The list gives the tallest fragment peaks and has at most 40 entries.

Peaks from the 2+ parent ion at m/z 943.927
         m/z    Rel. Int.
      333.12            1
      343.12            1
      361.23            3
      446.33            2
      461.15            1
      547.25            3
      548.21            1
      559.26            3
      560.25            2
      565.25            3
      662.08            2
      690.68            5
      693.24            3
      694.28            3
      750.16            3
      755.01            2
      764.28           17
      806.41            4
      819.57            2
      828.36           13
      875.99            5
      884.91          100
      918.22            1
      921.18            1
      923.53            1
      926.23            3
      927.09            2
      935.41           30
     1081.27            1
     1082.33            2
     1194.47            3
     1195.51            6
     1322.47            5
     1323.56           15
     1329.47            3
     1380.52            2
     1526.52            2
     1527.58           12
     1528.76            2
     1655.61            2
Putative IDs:
* (tmt)-EAESC(cam)DC(cam)LQGFQLT | near certain
Modifications: a TMT 6/10/11-plex tag on the N-terminus, carbamidomethylation on C5 and carbamidomethylation on C7
Formula: C75[13C]4H124N19[15N]O29S2
Bond coverage: 4 of 13
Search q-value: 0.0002
Peak labels: y3 (361.23) | y5-H2O (547.25) | b3 (559.26) | y5 (565.25) | y6 (693.24) | b8 (1194.47) | b9 (1322.47) | b11 (1526.52)

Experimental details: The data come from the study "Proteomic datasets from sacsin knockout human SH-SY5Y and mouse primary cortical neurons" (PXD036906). The material is from Mus musculus. Proteins were proteolysed with trypsin. Fragment ions were generated by CID. Fragment masses are of low resolution, good to about 0.5 m/z.